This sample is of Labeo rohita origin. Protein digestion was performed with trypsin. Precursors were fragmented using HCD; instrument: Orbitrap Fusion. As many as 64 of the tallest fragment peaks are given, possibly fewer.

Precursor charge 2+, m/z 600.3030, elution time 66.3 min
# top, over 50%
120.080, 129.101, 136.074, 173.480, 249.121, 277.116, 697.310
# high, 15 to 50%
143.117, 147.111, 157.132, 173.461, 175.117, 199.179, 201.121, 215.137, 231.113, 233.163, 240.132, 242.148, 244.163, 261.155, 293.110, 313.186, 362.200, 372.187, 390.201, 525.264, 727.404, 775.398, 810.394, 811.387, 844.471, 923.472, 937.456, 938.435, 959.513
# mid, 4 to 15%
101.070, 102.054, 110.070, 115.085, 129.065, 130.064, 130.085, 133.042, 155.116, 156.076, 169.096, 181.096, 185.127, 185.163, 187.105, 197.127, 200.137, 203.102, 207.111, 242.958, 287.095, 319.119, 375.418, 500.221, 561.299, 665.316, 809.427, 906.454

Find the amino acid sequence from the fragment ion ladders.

Precursor record: m/z 600.3030 | charge 2+ | neutral mass 1198.591 Da.

Here is the y series, read from the C-terminus and starting from water plus a proton (19.018):
y1 147.111: +128.093 = K
y2 261.155: +114.044 = N
y3 362.200: +101.045 = T
y4 525.264: +163.064 = Y
y6 697.310: +172.046 = maybe D + G; order not shown
y7 810.394: +113.084 = L/I
y8 923.472: +113.078 = L/I
Last y -> MH+ (whole peptide): 276.13 = maybe E + F; order not shown

Start at 1.007 (a proton) and follow the b series from the N-terminus:
b2 277.116: +276.109 = maybe E + F; order not shown
b3 390.201: +113.085 = L/I

Putting the steps together: <276.109>LL<172.046>YTNK. This is not a full sequence. Mass does not tell L from I, so L stands for either.

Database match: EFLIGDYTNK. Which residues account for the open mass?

The gap of 276.109 is EF, calculated 276.111.
The gap of 172.046 is GD, calculated 172.048.
Its calculated mass is 1198.587 Da, and the precursor gives 1198.591.

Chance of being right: 0.99
Peak annotations: 147.111: y1 | 261.155: y2 | 362.200: y3 | 525.264: y4 | 697.310: y6 | 810.394: y7 | 923.472: y8 | 277.116: b2 | 390.201: b3 | 129.101: y1-18 | 130.085: y1-17 | 906.454: y8-17 | 372.187: b3-18 | 102.054: a1 | 249.121: a2 | 120.080: imm(F) | 136.074: imm(Y)